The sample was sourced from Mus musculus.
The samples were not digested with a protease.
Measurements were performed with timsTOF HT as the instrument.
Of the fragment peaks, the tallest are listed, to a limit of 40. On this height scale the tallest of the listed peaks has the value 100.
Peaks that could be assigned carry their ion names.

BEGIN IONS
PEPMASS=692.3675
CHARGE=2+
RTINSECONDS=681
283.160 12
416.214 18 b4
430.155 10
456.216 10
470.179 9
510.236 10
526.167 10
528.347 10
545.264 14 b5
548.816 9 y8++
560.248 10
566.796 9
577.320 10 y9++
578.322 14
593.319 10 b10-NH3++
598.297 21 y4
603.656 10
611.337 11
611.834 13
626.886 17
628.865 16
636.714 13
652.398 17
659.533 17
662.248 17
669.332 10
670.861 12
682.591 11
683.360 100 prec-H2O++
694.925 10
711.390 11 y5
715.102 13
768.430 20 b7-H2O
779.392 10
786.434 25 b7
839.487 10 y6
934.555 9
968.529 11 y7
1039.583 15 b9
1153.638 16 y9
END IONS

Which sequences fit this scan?
* ETGKEKLPRYY - 0.99